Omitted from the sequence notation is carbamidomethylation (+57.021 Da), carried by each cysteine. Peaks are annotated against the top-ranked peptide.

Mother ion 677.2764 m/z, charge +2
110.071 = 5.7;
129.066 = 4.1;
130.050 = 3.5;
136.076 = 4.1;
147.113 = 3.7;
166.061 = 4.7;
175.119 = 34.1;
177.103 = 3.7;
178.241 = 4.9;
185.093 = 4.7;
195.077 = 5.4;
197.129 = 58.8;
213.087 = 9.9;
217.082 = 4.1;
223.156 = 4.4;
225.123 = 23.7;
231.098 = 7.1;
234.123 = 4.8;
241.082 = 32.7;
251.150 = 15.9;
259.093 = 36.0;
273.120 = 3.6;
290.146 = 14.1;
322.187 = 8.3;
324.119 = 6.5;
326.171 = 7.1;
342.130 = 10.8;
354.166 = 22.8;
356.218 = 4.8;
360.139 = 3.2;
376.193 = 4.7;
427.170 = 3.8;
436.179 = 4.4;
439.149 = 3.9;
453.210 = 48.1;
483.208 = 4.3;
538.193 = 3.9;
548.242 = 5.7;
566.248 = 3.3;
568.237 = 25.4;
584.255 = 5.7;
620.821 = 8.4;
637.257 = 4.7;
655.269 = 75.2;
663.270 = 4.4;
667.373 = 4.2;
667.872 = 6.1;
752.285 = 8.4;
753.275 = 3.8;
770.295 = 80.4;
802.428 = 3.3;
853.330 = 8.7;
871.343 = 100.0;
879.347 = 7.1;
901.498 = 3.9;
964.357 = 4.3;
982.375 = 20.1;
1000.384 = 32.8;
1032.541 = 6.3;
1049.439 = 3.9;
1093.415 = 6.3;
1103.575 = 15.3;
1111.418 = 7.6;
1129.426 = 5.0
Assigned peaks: 871.343 y7 | 770.295 y6 | 655.269 y5 | 197.129 a2 | 453.210 y3 | 259.093 internal EE | 175.119 y1 | 1000.384 y8 | 241.082 internal EE-H2O | 568.237 y4 | 225.123 b2 | 354.166 b3 | 982.375 y8-H2O | 290.146 y2 | 342.130 internal EET-H2O | 213.087 internal ET-H2O | 853.330 y7-H2O | 752.285 y6-H2O | 1111.418 y9-H2O | 326.171 a3 | 231.098 internal ET | 584.255 b5 | 1129.426 y9 | 637.257 y5-H2O | 436.179 y7²⁺ | 483.208 b4 | 136.076 imm(Y) | 217.082 internal TD | 427.170 y7-H2O²⁺ | 753.275 y6-NH3 | 273.120 y2-NH3 | 566.248 b5-H2O | 360.139 internal EET
Peptide call: (pyro)-QIEETDSDYDR
Confidence in the match: almost certain, 99%
Formula: C55H80N14O26
Monoisotopic mass: 1352.5368 Da
Cleavages seen: 9 of 10
Order not fixed by the main ion series: Q1-I2

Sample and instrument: Sampled organism(s): Moorella thermoacetica ATCC 39073. The sample: strain: ATCC 39073. The peptides result from digestion with trypsin. Fragmentation: HCD; instrument: Orbitrap Fusion Lumos.